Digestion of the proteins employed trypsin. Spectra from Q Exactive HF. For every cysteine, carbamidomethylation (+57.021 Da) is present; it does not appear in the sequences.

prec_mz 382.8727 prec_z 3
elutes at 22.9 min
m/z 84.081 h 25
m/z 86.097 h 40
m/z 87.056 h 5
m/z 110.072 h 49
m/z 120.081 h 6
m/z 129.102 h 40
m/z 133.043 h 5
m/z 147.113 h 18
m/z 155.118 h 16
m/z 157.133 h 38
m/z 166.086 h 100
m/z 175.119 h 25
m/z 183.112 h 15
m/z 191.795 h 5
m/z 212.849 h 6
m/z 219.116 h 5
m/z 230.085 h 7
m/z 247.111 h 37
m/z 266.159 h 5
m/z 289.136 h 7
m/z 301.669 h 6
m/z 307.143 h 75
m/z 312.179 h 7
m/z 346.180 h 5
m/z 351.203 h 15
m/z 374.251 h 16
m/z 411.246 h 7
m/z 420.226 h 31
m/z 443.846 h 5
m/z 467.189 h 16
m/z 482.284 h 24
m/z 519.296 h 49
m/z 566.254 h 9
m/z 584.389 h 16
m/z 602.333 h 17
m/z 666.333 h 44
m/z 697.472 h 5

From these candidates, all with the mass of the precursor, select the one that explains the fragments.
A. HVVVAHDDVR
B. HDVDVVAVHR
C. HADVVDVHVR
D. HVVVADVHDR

Best fit: B
Matched ions (b and y): 1 for A, 6 for B, 2 for C and 1 for D.

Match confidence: firm, 99%
Interpreted peaks:
ion	m/z
Imm-H	110.072
y1	175.119
y2	312.179
y3	411.246
b4	467.189
y4	482.284
b5	566.254